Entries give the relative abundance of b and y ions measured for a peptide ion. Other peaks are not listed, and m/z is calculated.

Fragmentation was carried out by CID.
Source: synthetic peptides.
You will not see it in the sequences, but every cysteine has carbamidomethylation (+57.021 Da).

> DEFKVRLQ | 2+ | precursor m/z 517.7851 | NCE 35
245.077: 200 b2
260.160: 70 y2
322.216: 70 y5++
388.208: 60 b6++
392.145: 60 b3
395.750: 1000 y6++
416.262: 310 y3
444.751: 40 b7++
460.272: 230 y7++
619.309: 90 b5
643.425: 330 y5
775.410: 60 b6
790.493: 170 y6
888.494: 80 b7

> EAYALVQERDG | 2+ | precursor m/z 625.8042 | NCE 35
191.066: 20 y2
201.087: 20 b2
302.638: 20 y5++
347.167: 140 y3
352.172: 10 y6++
364.150: 100 b3
435.187: 80 b4
444.233: 30 y8++
476.210: 220 y4
525.764: 230 y9++
530.775: 660 b9++
548.271: 270 b5
561.283: 130 y10++
588.288: 840 b10++
604.269: 1000 y5
647.340: 150 b6
703.337: 490 y6
775.398: 80 b7
816.421: 320 y7
887.458: 210 y8
904.441: 40 b8
1050.521: 50 y9
1060.542: 90 b9

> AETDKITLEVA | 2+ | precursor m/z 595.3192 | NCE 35
189.123: 80 y2
201.087: 50 b2
318.166: 50 y3
417.162: 20 b4
431.250: 40 y4
444.755: 20 y8++
495.279: 30 y9++
501.261: 240 b9++
532.298: 60 y5
545.257: 90 b5
550.795: 1000 b10++
559.801: 30 y10++
645.382: 30 y6
658.341: 80 b6
759.388: 80 b7
872.472: 150 b8
989.551: 100 y9
1001.515: 410 b9

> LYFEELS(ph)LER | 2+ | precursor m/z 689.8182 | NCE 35
277.155: 390 b2
304.162: 110 y2
349.168: 20 y5++
413.689: 50 y6++
417.246: 160 y3
424.223: 110 b3
478.210: 70 y7++
551.744: 480 y8++
553.266: 250 b4
584.244: 560 y4
633.276: 1000 y9++
682.308: 110 b5
697.328: 90 y5
795.392: 230 b6
826.371: 100 y6
955.413: 220 y7
962.391: 60 b7
1075.475: 40 b8
1102.482: 610 y8
1204.517: 130 b9

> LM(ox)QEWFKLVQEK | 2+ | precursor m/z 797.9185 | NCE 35
261.127: 90 b2
276.155: 150 y2
389.185: 120 b3
404.214: 290 y3
490.239: 30 b7++
503.282: 560 y4
518.228: 220 b4
539.308: 30 y8++
546.781: 30 b8++
596.315: 50 b9++
603.830: 40 y9++
616.366: 660 y5
660.344: 40 b10++
667.859: 740 y10++
704.307: 220 b5
724.866: 130 b11++
741.376: 430 y11++
744.461: 660 y6
851.376: 210 b6
891.530: 780 y7
979.471: 100 b7
1077.609: 1000 y8
1092.555: 370 b8
1191.623: 690 b9
1206.652: 430 y9
1319.682: 270 b10
1334.710: 610 y10
1448.724: 190 b11

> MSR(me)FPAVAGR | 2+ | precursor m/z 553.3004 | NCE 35
175.119: 80 y1
219.080: 30 b2
232.140: 30 y2
285.672: 110 y6++
303.178: 80 y3
317.163: 10 b5++
352.681: 30 b6++
359.206: 40 y7++
389.197: 180 b3
402.246: 70 y4
437.734: 30 b8++
444.264: 100 y8++
466.245: 20 b9++
473.283: 90 y5
487.780: 50 y9++
536.265: 630 b4
570.336: 1000 y6
633.318: 20 b5
704.355: 100 b6
717.404: 890 y7
803.423: 370 b7
874.460: 280 b8
931.482: 330 b9

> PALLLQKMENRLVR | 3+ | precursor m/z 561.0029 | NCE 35
169.097: 53 b2
175.119: 32 y1
272.190: 11 y4++
282.181: 96 b3
329.211: 128 y5++
382.755: 21 b7++
387.271: 43 y3
393.733: 21 y6++
395.265: 64 b4
448.275: 11 b8++
459.253: 106 y7++
508.349: 585 b5
512.797: 32 b9++
523.300: 128 y8++
569.818: 11 b10++
587.330: 160 y9++
636.408: 32 b6
643.872: 404 y10++
647.869: 53 b11++
657.415: 32 y5
700.414: 681 y11++
704.411: 21 b12++
753.945: 43 b13++
756.956: 1000 y12++
764.503: 11 b7
792.474: 489 y13++
895.543: 11 b8
1024.586: 32 b9

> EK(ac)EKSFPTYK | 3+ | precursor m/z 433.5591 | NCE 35
254.642: 510 y4++
300.155: 30 b2
310.176: 20 y2
328.176: 40 y5++
396.200: 50 b6++
411.224: 130 y3
500.261: 110 y8++
508.277: 1000 y4
585.314: 10 y9++
655.345: 30 y5
742.377: 20 y6
791.393: 10 b6

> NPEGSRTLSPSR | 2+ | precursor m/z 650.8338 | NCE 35
359.204: 91 y3
446.236: 121 y4
471.736: 61 b9++
480.765: 576 y9++
545.286: 151 y10++
559.320: 61 y5
593.812: 121 y11++
641.300: 1000 b6
660.367: 121 y6
855.432: 91 b8
942.464: 121 b9
1126.549: 91 b11